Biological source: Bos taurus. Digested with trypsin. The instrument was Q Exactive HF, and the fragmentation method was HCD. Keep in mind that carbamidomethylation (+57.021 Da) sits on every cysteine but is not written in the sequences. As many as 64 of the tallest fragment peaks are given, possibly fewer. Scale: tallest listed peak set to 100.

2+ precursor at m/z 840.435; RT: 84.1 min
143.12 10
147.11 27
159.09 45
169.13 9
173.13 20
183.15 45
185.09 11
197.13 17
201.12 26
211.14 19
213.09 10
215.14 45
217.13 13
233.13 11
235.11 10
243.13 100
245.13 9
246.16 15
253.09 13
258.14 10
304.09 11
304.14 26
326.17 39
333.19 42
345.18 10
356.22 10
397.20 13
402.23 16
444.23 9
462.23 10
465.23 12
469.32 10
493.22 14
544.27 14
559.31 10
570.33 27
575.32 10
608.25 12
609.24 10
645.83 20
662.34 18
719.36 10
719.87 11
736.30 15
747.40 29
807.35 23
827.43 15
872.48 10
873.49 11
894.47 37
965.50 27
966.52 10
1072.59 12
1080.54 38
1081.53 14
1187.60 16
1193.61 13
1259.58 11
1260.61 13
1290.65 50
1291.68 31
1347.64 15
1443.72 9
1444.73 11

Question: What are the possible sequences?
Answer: LEFPLDAFSTQQGVK
Confidence in the match: 99%
Alternative assignments: none in contention

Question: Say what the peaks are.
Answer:
* 147.11 = y1
* 747.40 = y7
* 894.47 = y8
* 965.50 = y9
* 1080.54 = y10
* 1193.61 = y11
* 1290.65 = y12
* 645.83 = y12^2
* 719.36 = y13^2
* 243.13 = b2
* 215.14 = a2
* 326.17 = internal PLD
* 397.20 = internal PLDA
* 544.27 = internal PLDAF

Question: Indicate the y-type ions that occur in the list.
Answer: y1, y7, y8, y9, y10, y11, y12 and y13.

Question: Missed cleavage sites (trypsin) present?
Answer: No site was missed.

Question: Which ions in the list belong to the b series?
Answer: b2.